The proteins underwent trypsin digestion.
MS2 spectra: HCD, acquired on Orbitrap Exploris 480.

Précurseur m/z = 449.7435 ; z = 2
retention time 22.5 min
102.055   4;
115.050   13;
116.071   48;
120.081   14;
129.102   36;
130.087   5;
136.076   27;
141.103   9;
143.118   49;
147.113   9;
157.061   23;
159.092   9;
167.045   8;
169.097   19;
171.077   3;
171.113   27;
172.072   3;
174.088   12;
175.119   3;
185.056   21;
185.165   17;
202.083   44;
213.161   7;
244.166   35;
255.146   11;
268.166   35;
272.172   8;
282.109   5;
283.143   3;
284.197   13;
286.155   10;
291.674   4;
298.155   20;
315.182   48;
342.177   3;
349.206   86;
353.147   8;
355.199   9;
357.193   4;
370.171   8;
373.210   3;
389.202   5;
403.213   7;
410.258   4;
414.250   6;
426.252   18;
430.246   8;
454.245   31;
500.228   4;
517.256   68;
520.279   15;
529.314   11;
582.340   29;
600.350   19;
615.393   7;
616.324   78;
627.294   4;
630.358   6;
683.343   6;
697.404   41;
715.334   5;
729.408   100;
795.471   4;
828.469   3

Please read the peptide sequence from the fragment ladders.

Precursor at m/z 449.7435 and 2+, hence neutral mass 897.472 Da.

y fragments, read from the C-terminus, starting with one water and one proton (19.018):
y1 116.071: +97.053 = P
y2 244.166: +128.095 = K
y3 430.246: +186.080 = W
y4 529.314: +99.068 = V
y5 600.350: +71.036 = A
y6 697.404: +97.054 = P
The last y ion falls 201.08 short of MH+, which corresponds to a gap that may be N + S (this step gives no order)

b series | from N-terminus | start H+ (1.007):
b2 202.083: +201.076 = a gap that may be N + S (this step gives no order)
b4 370.171: +168.088 = a gap that may be A + P (this step gives no order)

Partial sequence: {201.076}PAVWKP.

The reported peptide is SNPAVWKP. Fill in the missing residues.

- SN: calculated 201.075, observed 201.076
The peptide's calculated mass is 897.471 Da.

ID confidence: 99%
Fragment matches:
116.071: y1
244.166: y2
430.246: y3
529.314: y4
600.350: y5
697.404: y6
349.206: y6++
202.083: b2
370.171: b4
185.056: b2-NH3
282.109: b3-NH3
353.147: b4-NH3
174.088: a2
342.177: a4
268.166: int(PAV)
283.143: int(NPA)
357.193: int(AVW)
414.250: int(VWK)
454.245: int(PAVW)
582.340: int(PAVWK)
159.092: immonium W
Another precursor seems to contribute: AVIVNMPR/2 at m/z 450.26, with b2 171.113, y1 175.119, y2 272.172, b3 284.197, y3 403.213, y4 517.256, y5 616.324, y6 729.408